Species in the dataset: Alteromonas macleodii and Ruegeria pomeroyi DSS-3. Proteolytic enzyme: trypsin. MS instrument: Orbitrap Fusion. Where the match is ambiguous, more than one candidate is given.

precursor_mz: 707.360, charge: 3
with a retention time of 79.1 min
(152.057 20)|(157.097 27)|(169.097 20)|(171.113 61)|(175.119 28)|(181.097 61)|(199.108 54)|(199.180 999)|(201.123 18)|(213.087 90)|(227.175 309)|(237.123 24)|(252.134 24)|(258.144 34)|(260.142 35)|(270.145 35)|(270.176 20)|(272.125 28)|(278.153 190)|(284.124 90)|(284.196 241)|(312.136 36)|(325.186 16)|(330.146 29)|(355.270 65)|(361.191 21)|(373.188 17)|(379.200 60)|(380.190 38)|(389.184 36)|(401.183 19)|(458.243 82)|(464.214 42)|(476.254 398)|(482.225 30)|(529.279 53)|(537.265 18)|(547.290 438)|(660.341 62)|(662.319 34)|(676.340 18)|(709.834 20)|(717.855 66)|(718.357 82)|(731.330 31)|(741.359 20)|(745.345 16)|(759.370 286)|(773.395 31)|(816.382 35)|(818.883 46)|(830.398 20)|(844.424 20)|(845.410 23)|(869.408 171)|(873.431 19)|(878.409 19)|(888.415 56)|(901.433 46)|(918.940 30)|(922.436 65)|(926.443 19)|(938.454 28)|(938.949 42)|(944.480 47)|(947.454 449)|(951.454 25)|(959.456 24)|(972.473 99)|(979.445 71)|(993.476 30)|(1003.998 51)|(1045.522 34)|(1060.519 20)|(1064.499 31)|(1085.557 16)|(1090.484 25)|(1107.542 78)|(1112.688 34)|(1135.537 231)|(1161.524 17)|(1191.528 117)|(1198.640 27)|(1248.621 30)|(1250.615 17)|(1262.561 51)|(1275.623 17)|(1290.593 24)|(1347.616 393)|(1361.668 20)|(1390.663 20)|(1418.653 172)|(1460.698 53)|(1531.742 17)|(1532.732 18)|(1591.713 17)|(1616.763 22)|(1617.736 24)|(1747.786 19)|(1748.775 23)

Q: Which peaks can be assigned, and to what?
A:
a2	199.180
y18++	947.454
y5	547.290
y4	476.254
b2	227.175
y7	759.370
b3	284.196
y2	278.153
y16++	869.408
internal PDA	284.124
internal PD	213.087
y4-H2O	458.243
y13++ isotope	718.357
y13++	717.855
y8	922.436
y12++	660.341
internal IG	171.113
y3-H2O++	181.097
y3	379.200
internal PT	199.108
y5-H2O	529.279
y19++	1003.998
y15++	818.883
y18-NH3++	938.949
y7++	380.190
internal PTM-H2O	312.136
internal APT	270.145
y2-H2O	260.142
internal GVT	258.144
y6	662.319
y10	1064.499
y9	993.476
internal PDAPT	482.225
y17++	918.940
internal PTM	330.146
y18-H2O++	938.454
internal GV	157.097
b12	1198.640
internal APT-H2O	252.134
y3-H2O	361.191
internal AP	169.097
y7-H2O	741.359
internal APTM	401.183
internal VT	201.123

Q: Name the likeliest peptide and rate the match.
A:
1. IIGVTSDDRVAAYPDAPTMK | high

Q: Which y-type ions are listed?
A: y2, y3, y4, y5, y6, y7, y8, y9, y10, y12, y13, y15, y16, y17, y18 and y19.